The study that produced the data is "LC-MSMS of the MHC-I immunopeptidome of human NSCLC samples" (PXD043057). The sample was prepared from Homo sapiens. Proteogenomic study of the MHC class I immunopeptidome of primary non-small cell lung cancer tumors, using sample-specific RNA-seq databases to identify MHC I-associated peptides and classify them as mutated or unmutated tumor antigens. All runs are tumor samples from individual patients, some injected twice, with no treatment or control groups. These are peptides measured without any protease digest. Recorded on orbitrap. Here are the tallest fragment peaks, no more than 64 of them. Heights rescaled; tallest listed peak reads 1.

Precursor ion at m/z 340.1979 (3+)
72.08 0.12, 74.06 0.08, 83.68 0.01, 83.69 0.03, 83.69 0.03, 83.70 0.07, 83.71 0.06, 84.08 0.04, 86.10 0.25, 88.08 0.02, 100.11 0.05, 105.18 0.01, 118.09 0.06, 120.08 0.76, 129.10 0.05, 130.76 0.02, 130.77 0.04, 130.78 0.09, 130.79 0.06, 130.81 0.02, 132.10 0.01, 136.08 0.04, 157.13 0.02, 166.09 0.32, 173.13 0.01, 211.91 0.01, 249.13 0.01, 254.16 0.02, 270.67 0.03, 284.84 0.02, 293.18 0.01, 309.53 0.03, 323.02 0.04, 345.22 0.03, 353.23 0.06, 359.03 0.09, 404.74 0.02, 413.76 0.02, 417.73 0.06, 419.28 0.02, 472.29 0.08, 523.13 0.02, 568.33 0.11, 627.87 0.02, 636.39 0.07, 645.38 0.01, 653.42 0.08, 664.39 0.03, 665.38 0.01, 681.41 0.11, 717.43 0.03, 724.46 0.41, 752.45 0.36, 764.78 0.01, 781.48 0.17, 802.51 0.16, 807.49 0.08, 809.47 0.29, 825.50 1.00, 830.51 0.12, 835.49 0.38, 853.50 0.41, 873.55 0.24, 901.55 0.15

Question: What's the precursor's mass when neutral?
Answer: From (m/z − 1.00728) × 3 we get 1017.572 Da.

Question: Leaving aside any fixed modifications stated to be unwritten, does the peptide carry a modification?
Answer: No, there is none to report.

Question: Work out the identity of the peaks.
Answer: {"166.09": "y1", "568.33": "b5", "681.41": "b6", "752.45": "b7", "853.50": "b8", "249.13": "y2-H2O", "664.39": "b6-NH3", "835.49": "b8-H2O", "653.42": "a6", "724.46": "a7", "825.50": "a8", "74.06": "T immonium", "86.10": "L/I immonium", "120.08": "F immonium"}

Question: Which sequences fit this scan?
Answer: APRRSIATF, probability 0.95

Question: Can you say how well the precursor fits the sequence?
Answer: The error is -0.1 ppm, given a calculated m/z of 340.1979.